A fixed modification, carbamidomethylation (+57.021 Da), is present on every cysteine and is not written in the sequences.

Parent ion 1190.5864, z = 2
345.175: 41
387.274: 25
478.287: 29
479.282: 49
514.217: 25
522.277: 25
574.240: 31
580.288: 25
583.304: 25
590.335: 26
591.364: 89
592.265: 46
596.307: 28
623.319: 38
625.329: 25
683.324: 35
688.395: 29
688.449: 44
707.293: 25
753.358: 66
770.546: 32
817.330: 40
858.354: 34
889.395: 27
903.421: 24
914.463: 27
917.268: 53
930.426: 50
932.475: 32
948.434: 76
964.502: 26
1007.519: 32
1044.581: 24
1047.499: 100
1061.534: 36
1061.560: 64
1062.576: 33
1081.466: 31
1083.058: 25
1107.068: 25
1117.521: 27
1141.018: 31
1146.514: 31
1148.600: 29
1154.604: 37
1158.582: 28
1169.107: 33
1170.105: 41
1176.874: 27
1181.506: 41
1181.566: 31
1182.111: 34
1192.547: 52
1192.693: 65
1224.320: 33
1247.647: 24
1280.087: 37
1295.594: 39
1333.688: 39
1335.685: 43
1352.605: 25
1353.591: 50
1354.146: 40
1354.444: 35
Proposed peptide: TM[Oxidation]TLEDQIVSANPVLEAYGNAK, probability 90%
Modifications: oxidation on M2 | Error: -1.9 ppm | Cleavages seen: 7 of 21 | Stretches of unproven order: T1-E5, Q7-I8, S10-N12, V14-E16, A17-K22
Assigned peaks: 592.265 is b5, 623.319 is y6, 707.293 is b6, 817.330 is b7-H2O, 930.426 is b8-H2O, 948.434 is b8, 964.502 is y9, 1007.519 is y19-NH3²⁺, 1047.499 is b9, 1061.560 is y10, 1117.521 is b10-NH3, 1158.582 is y11-NH3, 1181.566 is parent-H2O²⁺, 1333.688 is y13

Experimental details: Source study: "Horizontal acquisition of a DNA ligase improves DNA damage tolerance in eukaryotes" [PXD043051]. organism=Adineta vaga. Sample conditions: material: whole animal soluble protein extract. Cleaved with trypsin. Mass spectrometer used: timsTOF Pro.